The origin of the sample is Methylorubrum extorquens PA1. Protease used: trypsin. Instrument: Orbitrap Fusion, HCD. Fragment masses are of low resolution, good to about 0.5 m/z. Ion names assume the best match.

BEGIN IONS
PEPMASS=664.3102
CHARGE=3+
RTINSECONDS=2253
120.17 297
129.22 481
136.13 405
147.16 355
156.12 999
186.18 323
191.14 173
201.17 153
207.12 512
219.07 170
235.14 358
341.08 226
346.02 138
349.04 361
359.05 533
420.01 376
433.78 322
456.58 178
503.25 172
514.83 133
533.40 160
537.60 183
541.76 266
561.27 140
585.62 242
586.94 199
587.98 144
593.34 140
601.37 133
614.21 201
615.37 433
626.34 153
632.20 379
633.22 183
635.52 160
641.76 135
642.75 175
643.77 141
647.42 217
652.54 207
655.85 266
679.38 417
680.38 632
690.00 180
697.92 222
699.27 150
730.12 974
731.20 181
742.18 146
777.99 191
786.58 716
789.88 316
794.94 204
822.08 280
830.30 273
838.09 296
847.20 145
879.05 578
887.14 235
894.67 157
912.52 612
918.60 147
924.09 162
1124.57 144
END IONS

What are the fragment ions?
y1 = 156.12, b11(2+) or y16(3+) = 615.37, b6 or y10(2+) = 632.20, b8(2+) = 433.78, immonium F = 120.17, b10(2+) = 541.76, y15(2+) = 887.14, a2 = 191.14, b5 = 503.25, b2 = 219.07, b2-18 = 201.17, b16(2+) = 918.60

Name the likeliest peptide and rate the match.
FAGKVEPHESFESMMKH [very high, 99%]